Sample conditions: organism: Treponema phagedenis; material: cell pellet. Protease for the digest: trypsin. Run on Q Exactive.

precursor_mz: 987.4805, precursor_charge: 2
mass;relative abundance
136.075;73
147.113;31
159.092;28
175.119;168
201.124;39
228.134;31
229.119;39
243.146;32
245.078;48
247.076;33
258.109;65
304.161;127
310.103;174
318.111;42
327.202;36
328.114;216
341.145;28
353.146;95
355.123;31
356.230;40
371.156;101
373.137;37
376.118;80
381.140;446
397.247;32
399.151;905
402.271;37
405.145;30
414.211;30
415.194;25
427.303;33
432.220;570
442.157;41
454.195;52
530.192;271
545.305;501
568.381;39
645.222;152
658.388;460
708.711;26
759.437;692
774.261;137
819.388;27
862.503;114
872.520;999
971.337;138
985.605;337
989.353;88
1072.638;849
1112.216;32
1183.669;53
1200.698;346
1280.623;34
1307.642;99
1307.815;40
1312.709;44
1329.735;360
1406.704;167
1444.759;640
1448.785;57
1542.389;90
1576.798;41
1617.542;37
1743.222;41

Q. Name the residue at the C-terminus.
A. Arginine, symbol R.

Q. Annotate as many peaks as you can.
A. 175.12 y_1; 304.16 y_2; 432.22 y_3; 545.31 y_4; 658.39 y_5; 759.44 y_6; 872.52 y_7; 985.61 y_8; 1072.64 y_9; 1200.70 y_10; 1329.74 y_11; 1444.76 y_12; 328.11 b_3; 399.15 b_4; 530.19 b_5; 645.22 b_6; 774.26 b_7; 989.35 b_9; 414.21 y_3-H2O; 415.19 y_3-NH3; 1183.67 y_10-NH3; 1312.71 y_11-NH3; 310.10 b_3-H2O; 381.14 b_4-H2O; 971.34 b_9-H2O; 371.16 a_4; 201.12 internal SI; 245.08 internal DE; 247.08 internal MD; 258.11 internal EQ; 318.11 internal AMD; 355.12 internal DEQ-H2O; 373.14 internal DEQ; 376.12 internal MDE; 405.15 internal SAMD

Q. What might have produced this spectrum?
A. (pyro)-QESAMDEQSILTLIQER (prob. 0.99)